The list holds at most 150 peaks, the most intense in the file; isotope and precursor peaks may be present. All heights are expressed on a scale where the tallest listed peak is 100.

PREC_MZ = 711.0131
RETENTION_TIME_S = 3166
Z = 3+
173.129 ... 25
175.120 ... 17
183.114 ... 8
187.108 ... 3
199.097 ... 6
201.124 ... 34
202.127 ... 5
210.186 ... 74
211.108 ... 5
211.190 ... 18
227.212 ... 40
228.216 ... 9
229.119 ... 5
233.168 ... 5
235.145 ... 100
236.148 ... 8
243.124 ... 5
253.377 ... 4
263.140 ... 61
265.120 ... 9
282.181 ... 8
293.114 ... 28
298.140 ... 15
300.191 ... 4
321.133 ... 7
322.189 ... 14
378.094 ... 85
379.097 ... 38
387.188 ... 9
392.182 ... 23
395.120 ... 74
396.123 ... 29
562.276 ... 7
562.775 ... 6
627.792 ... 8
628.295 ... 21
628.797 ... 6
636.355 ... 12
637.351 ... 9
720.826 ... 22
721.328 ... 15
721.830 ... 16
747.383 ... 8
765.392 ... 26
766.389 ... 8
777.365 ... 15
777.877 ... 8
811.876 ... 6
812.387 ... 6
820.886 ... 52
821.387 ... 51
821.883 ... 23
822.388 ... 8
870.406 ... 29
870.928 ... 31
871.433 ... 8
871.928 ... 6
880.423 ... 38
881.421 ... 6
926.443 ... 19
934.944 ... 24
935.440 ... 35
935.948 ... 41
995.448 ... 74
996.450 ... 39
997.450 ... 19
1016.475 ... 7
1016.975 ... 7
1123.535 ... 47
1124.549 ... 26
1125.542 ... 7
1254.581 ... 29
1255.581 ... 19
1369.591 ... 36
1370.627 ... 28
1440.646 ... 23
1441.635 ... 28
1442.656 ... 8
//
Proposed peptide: VYEVSLADMKDDESQVFR
Assignment confidence: 0.99
Not ruled out: nothing close
Chemical formula: C92H143N23O33S | Calculated monoisotopic mass: 2129.9939 Da | Error: +11.0 ppm | Bond coverage: 15 of 17 | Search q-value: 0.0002 | Taxon: Dictyostelium discoideum | Observed mass: 2130.017 Da
Peaks accounted for:
y1	175.120
y2	322.189
y5	636.355
y6	765.392
y7	880.423
y8	995.448
y9	1123.535
y9++	562.276
y10	1254.581
y10++	627.792
y11	1369.591
y12	1440.646
y12++	720.826
y13++	777.365
y14++	820.886
y15++	870.406
y16++	934.944
y17++	1016.475
b2	263.140
b3	392.182
y6-H2O	747.383
y14-H2O++	811.876
y16-NH3++	926.443
a2	235.145
int(SL-CO)	173.129
int(SL-H2O)	183.114
int(VS)	187.108
int(SL)	201.124
int(EV-H2O)	211.108
int(EV)	229.119
int(YE-CO)	265.120
int(VSL-H2O)	282.181
int(YE)	293.114
int(VSL)	300.191
int(SLAD)	387.188
int(SL) isotope	202.127
a2 isotope	236.148
y9++ isotope	562.775
y12++ isotope	721.328
y12++ 2nd isotope	721.830
y6 isotope	766.389
y14++ isotope	821.387
y14++ 2nd isotope	821.883
y14++ 3rd isotope	822.388
y7 isotope	881.421
y16++ isotope	935.440
y16++ 2nd isotope	935.948
y8 isotope	996.450
y8 2nd isotope	997.450
y17++ isotope	1016.975
y10 isotope	1255.581

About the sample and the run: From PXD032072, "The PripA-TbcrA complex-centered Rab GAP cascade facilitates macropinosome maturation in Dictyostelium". The sample was obtained from Dictyostelium discoideum. Proteolysis: trypsin. Measured on Q Exactive (HCD).